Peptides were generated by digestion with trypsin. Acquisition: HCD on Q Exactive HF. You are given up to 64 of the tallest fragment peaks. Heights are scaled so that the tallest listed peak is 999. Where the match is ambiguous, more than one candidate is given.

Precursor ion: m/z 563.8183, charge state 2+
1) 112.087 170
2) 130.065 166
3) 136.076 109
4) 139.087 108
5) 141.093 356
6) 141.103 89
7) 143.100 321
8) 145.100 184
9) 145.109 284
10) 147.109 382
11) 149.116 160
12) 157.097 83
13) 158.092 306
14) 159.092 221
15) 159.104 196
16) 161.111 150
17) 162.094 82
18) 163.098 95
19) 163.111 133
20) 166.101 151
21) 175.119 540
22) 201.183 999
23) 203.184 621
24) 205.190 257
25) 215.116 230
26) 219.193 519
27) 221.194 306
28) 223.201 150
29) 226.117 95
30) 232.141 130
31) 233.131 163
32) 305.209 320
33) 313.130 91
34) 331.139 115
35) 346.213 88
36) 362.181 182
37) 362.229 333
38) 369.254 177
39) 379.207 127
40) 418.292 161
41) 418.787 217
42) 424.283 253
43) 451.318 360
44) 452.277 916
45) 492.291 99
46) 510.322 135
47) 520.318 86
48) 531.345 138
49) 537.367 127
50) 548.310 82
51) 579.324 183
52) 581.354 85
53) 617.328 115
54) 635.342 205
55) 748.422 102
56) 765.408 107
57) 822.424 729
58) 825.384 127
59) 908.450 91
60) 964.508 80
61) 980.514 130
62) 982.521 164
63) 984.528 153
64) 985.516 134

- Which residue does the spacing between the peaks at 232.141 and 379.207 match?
  The match is phenylalanine (F): gap 147.066, residue mass 147.068.

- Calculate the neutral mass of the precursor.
  By the relation M = (m/z − 1.00728) × 2, M is 1125.622 Da.

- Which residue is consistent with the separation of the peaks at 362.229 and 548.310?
  Spacing 186.081 -> tryptophan (W), residue mass 186.079.

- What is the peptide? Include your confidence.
  [iTRAQ8plex]-GWSLFGR (99%)

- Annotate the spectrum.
  175.119 -> y1, 362.229 -> b1, 305.209 -> intact tag, 158.092 -> y1-NH3, 215.116 -> y2-NH3, 159.092 -> immonium W, 635.342 -> b3, 579.324 -> y5, 362.181 -> y3-NH3, 112.087 -> immonium R-NH3, 232.141 -> y2, 379.207 -> y3, 617.328 -> b3-H2O, 765.408 -> y6, 748.422 -> b4, 492.291 -> y4, 520.318 -> a2, 548.310 -> b2

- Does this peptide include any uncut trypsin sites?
  No, none.